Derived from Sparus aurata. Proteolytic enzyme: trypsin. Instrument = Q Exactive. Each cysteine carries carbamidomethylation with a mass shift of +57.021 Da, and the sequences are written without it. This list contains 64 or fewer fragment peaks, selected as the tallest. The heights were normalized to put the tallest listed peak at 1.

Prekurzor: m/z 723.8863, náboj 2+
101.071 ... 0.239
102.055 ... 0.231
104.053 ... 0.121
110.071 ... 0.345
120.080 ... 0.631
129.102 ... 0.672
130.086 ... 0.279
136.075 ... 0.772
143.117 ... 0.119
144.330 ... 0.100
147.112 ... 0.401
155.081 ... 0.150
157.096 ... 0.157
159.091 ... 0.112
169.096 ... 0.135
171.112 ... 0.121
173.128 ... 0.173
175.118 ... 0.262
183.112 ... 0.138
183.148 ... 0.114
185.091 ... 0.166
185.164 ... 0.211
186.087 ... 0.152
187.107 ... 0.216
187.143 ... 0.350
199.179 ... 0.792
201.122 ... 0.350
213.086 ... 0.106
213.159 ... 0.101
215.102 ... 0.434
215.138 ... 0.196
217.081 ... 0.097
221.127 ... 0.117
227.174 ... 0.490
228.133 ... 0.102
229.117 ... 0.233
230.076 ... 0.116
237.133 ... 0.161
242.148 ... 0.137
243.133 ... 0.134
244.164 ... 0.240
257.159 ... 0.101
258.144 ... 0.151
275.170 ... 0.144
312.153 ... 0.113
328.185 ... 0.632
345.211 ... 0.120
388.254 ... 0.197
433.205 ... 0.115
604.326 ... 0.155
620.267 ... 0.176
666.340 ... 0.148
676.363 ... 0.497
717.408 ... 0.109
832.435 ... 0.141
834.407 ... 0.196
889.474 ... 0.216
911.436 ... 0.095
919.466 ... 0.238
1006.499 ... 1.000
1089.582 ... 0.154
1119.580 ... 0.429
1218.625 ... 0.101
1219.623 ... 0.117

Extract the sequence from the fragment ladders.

The neutral mass calculated from the precursor m/z 723.8863 and charge 2+ is 1445.758 Da.

y-ion series, C-terminus onward, starting at 19.018 (water plus a proton):
y1 147.112: +128.094 = K
y2 275.170: +128.058 = Q
y3 388.254: +113.084 = L/I
y5 604.326: +216.072 = a mass that would fit D + T, or E + S
y6 717.408: +113.082 = L/I
y7 832.435: +115.027 = D
y8 919.466: +87.031 = S
y9 1006.499: +87.033 = S
y10 1119.580: +113.081 = L/I
MH+ minus the last y ion: 327.19 = an unresolved gap

b ions, from the N-terminus, starting at a proton (1.007):
b2 215.102: +214.095 = a mass that would fit D + V
b3 328.185: +113.083 = L/I

Together the steps give <gap 214.095>LLSSDL<gap 216.072>LQK, with each open stretch written as its mass. Any L could be I.

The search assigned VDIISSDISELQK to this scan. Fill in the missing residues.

VD accounts for the 214.095 gap (calc. 214.095).
SE accounts for the 216.072 gap (calc. 216.075).
Whole peptide: calculated 1445.761 Da, measured 1445.758.

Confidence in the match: 0.99
Peak labels: 1006.499 = y9, 129.102 = y1-18, 328.185 = b3, 215.102 = b2, 1119.580 = y10, 147.112 = y1, 130.086 = y1-17, 101.071 = Q immonium, 919.466 = y8, 102.055 = E immonium, 187.107 = a2, 388.254 = y3, 604.326 = y5, 258.144 = y2-17, 275.170 = y2, 832.435 = y7, 717.408 = y6, 257.159 = y2-18
Further peaks fit a co-eluting peptide: ILETVNVPSFTPK, charge 2, m/z 722.91; its peaks: 227.174 = b2, 244.164 = y2, 345.211 = y3, 676.363 = y6, 889.474 = y8, 1089.582 = y10, 1218.625 = y11